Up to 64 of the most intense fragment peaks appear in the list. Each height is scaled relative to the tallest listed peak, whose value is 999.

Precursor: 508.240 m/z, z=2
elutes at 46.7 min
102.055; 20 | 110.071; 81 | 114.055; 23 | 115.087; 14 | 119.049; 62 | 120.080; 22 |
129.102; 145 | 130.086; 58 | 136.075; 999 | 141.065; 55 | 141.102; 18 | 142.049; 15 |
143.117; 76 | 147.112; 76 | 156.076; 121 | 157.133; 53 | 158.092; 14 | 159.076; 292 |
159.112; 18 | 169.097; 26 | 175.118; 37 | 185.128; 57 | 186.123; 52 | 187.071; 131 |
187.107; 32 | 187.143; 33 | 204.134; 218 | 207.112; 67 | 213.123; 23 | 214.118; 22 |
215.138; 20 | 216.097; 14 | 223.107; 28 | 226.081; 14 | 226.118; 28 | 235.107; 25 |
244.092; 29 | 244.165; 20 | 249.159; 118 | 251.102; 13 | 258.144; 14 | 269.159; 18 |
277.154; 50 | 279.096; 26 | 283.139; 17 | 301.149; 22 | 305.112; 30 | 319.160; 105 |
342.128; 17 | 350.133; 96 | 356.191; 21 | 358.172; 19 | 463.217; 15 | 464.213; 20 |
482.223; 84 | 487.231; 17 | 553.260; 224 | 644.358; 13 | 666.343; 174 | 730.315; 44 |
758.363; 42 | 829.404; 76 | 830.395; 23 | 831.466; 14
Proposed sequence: DAYLAYDGK, probability 99%
Modified residues: none
Formula: C46H66N10O16
Monoisotopic mass: 1014.4658 Da
Share of listed intensity explained: 74%
Bond coverage: 7 of 8
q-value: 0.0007
Matched peaks:
mz,ion
129.102,y1-H2O
130.086,y1-NH3
136.075,imm. Y
147.112,y1
157.133,int. LA-CO
159.076,a2
185.128,int. LA
186.123,y2-H2O
187.071,b2
187.107,y2-NH3
204.134,y2
207.112,int. AY-CO
235.107,int. AY
249.159,int. YL-CO
251.102,int. YD-CO
277.154,int. YL
279.096,int. YD
301.149,y3-H2O
319.160,y3
350.133,b3
463.217,b4
464.213,y4-H2O
482.223,y4
553.260,y5
666.343,y6
829.404,y7

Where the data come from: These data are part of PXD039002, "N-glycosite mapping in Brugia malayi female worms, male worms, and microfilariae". Source organism: Brugia malayi. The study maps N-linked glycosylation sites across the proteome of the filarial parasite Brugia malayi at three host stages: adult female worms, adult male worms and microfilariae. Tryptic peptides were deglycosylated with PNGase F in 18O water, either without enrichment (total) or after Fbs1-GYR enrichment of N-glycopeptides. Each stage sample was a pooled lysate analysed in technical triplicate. Recorded for this sample: material: microfilariae; time: microfilariae; treatment: PNGase F deglycosylation in 18O water; extract: total tryptic peptides (no enrichment). Proteolysis: trypsin. The fragmentation method was HCD, and the measurements were made on Q Exactive.